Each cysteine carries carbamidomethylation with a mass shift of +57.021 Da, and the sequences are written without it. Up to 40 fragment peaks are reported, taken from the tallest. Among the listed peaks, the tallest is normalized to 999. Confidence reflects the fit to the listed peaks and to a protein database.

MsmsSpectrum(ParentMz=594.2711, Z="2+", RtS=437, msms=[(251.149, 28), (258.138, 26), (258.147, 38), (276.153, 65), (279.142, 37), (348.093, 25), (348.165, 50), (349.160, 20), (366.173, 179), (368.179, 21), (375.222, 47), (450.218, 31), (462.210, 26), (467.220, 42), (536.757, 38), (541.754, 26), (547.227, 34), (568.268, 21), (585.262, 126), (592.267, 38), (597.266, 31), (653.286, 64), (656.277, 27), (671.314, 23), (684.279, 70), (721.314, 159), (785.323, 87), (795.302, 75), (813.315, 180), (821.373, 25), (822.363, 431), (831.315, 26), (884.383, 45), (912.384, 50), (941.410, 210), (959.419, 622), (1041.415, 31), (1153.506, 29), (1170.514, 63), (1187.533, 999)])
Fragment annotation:
276.153 y2
375.222 y3
592.267 y5
721.314 y6
822.363 y7
959.419 y8
536.757 y9++
366.173 b3
467.220 b4
653.286 b6
813.315 b7
912.384 b8
1041.415 b9
258.147 y2-H2O
941.410 y8-H2O
348.165 b3-H2O
795.302 b7-H2O
785.323 a7
884.383 a8
585.262 p-H2O++
1187.533 p
251.149 internal-IH
ID: DIHTEGCVEK, secure
Formula: C48H78N14O19S
Calculated mass: 1186.5288 Da
Mass error: -1.0 ppm
Intensity explained: 87%
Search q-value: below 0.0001
Source protein: CD63 antigen (CD63, Q9XSK2)
Residues whose order the peaks leave open: none

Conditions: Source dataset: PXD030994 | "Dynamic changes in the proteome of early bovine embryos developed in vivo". The sample comes from Bos taurus. The sample: strain: Holstein (donor dams); material: pooled embryos; setting: developed in vivo; time: 8-12 cell stage. Protease: trypsin. Mass spectrometer: timsTOF Pro.